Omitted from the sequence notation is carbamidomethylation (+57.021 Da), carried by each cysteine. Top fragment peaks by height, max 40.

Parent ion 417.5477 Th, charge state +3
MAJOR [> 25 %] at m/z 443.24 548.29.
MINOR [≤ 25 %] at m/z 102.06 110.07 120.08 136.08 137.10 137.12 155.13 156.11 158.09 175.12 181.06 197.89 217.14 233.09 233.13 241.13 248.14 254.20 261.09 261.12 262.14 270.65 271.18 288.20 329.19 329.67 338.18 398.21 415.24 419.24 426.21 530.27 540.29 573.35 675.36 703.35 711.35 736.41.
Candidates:
#1 TRANPYEMIR (prob. 99%)
Elemental formula: C53H87N17O16S
Calculated mass: 1249.6237 Da
Mass error: -2.0 ppm
Backbone bonds with an ion: 7 of 9
Order not fixed by the main ion series: T1-A3
Fragment annotation: 102.06 (immonium E), 136.08 (immonium Y), 158.09 (y1-NH3), 175.12 (y1), 233.09 (int. EM-CO), 233.13 (int. PY-CO), 241.13 (b2-NH3), 261.09 (int. EM), 261.12 (int. PY), 262.14 (b5-NH3++), 270.65 (b5++), 271.18 (y2-NH3), 288.20 (y2), 329.19 (b3), 415.24 (a4), 419.24 (y3), 426.21 (b4-NH3), 443.24 (b4), 530.27 (y4-H2O), 540.29 (b5), 548.29 (y4), 675.36 (a6), 703.35 (b6), 711.35 (y5)

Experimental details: Organism(s): Homo sapiens. Experimental condition: strain: HEK293; material: cells; extract: total proteome; method: SILAC labelling; fraction: 07. Peptides were generated by digestion with trypsin. Frag. method: HCD.